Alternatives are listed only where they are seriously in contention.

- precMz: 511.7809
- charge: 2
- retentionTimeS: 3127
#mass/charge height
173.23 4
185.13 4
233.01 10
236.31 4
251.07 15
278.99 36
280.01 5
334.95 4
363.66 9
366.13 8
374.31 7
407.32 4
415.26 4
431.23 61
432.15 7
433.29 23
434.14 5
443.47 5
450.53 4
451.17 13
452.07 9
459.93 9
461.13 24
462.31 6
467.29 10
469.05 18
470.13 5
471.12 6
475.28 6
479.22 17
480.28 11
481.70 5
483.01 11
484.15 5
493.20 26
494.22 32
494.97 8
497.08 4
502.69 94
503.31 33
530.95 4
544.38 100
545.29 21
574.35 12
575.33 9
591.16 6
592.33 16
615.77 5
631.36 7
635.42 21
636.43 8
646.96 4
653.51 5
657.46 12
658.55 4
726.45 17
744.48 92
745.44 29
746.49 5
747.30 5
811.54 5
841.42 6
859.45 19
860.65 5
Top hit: YDSILGNLK
Confidence in the match: 99%
Not ruled out: none close
Modified residues: none
Precursor mass error: +2.8 ppm
Share of listed intensity explained: 62%
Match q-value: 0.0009
Precursor neutral mass: 1021.547 Da
Residues the ladder does not order: N7-K9
Annotation:
ion	m/z
a2	251.07
b2	278.99
b3	366.13
y3	374.31
y4	431.23
y4 M+1	432.15
b4-H2O	461.13
b4-H2O M+1	462.31
b4	479.22
precursor-H2O++	502.69
y5	544.38
y5 M+1	545.29
b5-H2O	574.35
b5	592.33
b6-H2O	631.36
y6	657.46
y6 M+1	658.55
y7-H2O	726.45
y7	744.48
y7 M+1	745.44
y8-H2O	841.42
y8	859.45
y8 M+1	860.65

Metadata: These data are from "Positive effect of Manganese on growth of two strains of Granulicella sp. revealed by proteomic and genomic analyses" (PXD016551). Organism of origin: Granulicella sp. Cells bead-beaten in TE buffer, cytosolic proteins separated by SDS-PAGE, lanes cut into 10 slices, in-gel trypsin digestion; EASY-nLC II 76 min gradient, LTQ Orbitrap Velos, data-dependent top-20 CID, positive mode. Experimental condition: strain: WH15; genome: CP042596; material: cells (cytosolic protein extract); time: day 4 of growth; medium: PSYL5 medium. The digestion used trypsin. How were the spectra acquired? On LTQ Orbitrap Velos, using CID. Fragments were measured at unit resolution, so match them within 0.5 m/z.